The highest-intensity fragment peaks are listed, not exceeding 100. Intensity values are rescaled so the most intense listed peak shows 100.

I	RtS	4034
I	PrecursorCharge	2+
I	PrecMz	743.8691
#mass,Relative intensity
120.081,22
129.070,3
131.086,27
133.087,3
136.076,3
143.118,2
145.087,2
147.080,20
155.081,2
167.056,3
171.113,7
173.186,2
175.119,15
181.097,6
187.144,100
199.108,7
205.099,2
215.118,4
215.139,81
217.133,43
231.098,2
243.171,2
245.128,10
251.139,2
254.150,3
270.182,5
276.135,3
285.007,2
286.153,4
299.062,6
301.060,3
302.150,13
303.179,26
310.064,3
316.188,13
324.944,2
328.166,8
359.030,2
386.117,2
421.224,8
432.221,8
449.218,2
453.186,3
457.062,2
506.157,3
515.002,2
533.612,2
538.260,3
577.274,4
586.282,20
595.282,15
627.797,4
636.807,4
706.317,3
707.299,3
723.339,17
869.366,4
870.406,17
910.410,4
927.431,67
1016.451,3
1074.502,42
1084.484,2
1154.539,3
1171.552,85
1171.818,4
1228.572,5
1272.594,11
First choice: TLTPFGFQYEQR, probability 99%
Elemental formula: C69H99N17O20 | Calculated monoisotopic mass: 1485.7252 Da | Precursor mass error: -1.1 ppm | Explained intensity: 81% | Cleavages seen: 10 of 11 | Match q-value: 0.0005 | Neutral mass: 1485.724 Da
Explained peaks:
175.119 y1
303.179 y2
432.221 y3
595.282 y4
723.339 y5
870.406 y6
927.431 y7
1074.502 y8
1171.552 y9
586.282 y9^2
1272.594 y10
636.807 y10^2
215.139 b2
316.188 b3
286.153 y2-17
577.274 y4-18
706.317 y5-17
910.410 y7-17
1154.539 y9-17
627.797 y10-18^2
187.144 a2
171.113 int TP-28
181.097 int TP-18
199.108 int TP
205.099 int FG
217.133 int PF-28
245.128 int PF
276.135 int FQ
302.150 int PFG
449.218 int PFGF
120.081 Imm-F
136.076 Imm-Y

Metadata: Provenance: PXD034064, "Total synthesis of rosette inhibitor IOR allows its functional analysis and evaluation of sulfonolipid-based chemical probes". Digestion protease: trypsin.